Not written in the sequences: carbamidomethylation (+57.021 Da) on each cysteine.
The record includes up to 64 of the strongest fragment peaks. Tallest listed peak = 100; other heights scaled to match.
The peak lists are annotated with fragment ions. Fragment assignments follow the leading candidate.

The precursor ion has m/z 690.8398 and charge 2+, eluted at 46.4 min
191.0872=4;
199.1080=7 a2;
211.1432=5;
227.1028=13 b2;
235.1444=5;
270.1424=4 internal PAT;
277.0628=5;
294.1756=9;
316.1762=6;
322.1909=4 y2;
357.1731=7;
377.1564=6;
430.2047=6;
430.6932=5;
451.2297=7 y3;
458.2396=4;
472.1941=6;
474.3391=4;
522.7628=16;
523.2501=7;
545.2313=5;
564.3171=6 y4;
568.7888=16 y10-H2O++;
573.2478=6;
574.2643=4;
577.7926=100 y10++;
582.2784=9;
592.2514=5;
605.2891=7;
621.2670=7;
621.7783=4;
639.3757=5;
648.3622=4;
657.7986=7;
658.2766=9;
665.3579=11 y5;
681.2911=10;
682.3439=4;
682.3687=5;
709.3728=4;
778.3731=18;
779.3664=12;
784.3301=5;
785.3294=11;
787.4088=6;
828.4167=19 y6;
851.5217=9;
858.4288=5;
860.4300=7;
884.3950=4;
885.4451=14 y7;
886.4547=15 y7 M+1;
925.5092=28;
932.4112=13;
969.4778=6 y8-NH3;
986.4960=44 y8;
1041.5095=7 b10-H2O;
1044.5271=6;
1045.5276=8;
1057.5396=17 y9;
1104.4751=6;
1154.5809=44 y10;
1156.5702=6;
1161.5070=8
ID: PEPATGYTLEFR
Est. probability: 99%
Modified residues: none; Chemical formula: C63H93N15O20; Calculated monoisotopic mass: 1379.6721 Da; Share of listed intensity explained: 49%; Cleavages seen: 9 of 11; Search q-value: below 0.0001; Organism: Homo sapiens; Neutral mass: 1379.665 Da

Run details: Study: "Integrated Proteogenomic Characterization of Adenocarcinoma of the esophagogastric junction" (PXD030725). Source species: Homo sapiens. Experimental condition: material: esophagogastric junction tissue. Protease used: trypsin. The experiment used autoflex as its mass spectrometer.